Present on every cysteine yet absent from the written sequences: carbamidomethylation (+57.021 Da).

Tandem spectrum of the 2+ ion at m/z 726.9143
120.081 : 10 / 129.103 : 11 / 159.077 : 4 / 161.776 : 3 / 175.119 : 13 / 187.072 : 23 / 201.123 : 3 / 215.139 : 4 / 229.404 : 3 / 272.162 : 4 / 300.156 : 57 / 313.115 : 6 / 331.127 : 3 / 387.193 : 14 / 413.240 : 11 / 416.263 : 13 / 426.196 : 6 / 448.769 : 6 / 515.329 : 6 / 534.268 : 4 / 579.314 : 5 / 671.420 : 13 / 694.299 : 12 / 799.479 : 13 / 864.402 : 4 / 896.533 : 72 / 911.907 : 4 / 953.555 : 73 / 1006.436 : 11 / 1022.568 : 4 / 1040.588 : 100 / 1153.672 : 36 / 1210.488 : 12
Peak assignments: a2 (159.077), y1 (175.119), b2 (187.072), internal LS (201.123), a3 (272.162), b3 (300.156), b4 (413.240), y4 (416.263), y10++ (448.769), y5 (515.329), y7 (671.420), y9 (799.479), y10 (896.533), y11 (953.555), y12-H2O (1022.568), y12 (1040.588), y13 (1153.672)
Leading candidate: DAILSGPAGGVVGLAR
Probability: 99%
Matched intensity: 80% | Bond coverage: 10 of 15 | Species: Brucella abortus | Neutral mass: 1451.814 Da

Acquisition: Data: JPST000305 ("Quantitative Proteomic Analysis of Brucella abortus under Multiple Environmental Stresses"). The sample analysed here came from Brucella abortus. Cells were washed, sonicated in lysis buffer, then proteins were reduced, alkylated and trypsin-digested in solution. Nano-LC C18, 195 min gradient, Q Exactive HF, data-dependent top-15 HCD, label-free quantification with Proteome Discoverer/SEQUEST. For digestion, trypsin was used.